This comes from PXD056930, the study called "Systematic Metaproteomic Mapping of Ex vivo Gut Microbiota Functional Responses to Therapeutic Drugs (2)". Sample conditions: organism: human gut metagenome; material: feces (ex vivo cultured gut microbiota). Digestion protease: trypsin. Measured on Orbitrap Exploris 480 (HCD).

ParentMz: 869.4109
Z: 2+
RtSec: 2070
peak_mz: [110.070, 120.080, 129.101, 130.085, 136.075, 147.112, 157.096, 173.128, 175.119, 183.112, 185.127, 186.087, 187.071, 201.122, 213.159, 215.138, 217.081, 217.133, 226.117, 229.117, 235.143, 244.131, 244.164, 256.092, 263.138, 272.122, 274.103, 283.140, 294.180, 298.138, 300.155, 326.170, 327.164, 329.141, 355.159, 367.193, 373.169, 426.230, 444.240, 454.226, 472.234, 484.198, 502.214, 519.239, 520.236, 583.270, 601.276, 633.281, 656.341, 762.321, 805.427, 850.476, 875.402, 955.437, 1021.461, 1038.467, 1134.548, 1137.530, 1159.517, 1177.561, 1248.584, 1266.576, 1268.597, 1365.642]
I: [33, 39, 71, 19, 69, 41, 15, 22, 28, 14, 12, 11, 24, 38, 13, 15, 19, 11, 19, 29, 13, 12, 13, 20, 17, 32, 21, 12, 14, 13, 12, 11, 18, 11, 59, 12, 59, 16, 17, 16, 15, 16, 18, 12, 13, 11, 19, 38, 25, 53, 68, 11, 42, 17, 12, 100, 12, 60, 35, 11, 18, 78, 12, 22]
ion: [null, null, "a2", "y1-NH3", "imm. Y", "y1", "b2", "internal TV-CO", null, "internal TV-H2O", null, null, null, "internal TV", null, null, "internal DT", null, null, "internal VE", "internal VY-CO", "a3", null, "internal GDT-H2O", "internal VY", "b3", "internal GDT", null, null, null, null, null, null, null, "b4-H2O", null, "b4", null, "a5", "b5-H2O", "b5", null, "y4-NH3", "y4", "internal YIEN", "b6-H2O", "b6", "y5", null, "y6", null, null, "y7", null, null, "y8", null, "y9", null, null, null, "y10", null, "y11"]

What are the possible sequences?
VGDTVEVYIENQEDK
Confidence in the match: very high

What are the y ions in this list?
y1, y4, y5, y6, y7, y8, y9, y10 and y11.